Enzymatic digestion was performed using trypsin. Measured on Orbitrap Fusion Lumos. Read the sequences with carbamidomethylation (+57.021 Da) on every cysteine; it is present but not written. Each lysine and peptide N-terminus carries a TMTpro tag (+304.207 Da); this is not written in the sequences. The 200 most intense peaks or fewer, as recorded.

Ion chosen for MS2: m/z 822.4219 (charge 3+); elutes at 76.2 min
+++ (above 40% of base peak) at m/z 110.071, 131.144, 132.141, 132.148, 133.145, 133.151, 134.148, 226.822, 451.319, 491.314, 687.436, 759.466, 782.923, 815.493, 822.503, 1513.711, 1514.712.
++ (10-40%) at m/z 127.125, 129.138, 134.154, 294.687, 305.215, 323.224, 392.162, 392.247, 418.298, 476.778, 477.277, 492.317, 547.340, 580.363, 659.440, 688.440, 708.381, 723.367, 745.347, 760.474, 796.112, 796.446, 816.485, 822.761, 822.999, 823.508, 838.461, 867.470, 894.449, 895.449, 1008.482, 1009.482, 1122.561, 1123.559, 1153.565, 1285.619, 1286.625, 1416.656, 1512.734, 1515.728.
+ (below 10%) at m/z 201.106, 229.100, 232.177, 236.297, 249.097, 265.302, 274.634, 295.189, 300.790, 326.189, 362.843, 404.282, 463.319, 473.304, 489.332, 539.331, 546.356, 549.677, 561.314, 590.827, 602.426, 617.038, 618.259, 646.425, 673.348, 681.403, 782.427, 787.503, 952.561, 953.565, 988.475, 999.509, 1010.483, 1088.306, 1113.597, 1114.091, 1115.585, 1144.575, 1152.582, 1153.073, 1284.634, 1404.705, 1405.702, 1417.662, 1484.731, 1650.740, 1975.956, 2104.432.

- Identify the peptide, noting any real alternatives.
  SVPVQHPMYIDGQ(+0.98)FVTWR
Confidence: 0.98

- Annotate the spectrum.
  * 110.071 = H immonium
* 127.125 = reporter ion
* 129.138 = reporter ion
* 131.144 = reporter ion
* 132.141 = reporter ion
* 132.148 = reporter ion
* 133.145 = reporter ion
* 133.151 = reporter ion
* 134.148 = reporter ion
* 134.154 = reporter ion
* 201.106 = PM-CO internal
* 229.100 = PM internal
* 305.215 = cleaved tag
* 392.162 = PMY internal
* 392.247 = b1+
* 463.319 = a2+
* 473.304 = b2-H2O+
* 476.778 = b6++
* 477.277 = b6++ iso1
* 491.314 = b2+
* 492.317 = b2+ iso1
* 561.314 = y4+
* 590.827 = b8++
* 659.440 = a4+
* 687.436 = b4+
* 688.440 = b4+ iso1
* 708.381 = y5+
* 787.503 = a5+
* 815.493 = b5+
* 894.449 = y7+
* 895.449 = y7+ iso1
* 952.561 = b6+
* 953.565 = b6+ iso1
* 1009.482 = y8+
* 1010.483 = y8+ iso1
* 1122.561 = y9+
* 1123.559 = y9+ iso1
* 1285.619 = y10+
* 1286.625 = y10+ iso1
* 1416.656 = y11+
* 1417.662 = y11+ iso1
* 1513.711 = y12+
* 1514.712 = y12+ iso1
* 1515.728 = y12+ iso2

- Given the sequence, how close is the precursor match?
  The expected m/z is 822.4251, making the error -3.9 ppm.

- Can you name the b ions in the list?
  b1, b2, b4, b5, b6 and b8.

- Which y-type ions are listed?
  y4, y5, y7, y8, y9, y10, y11 and y12.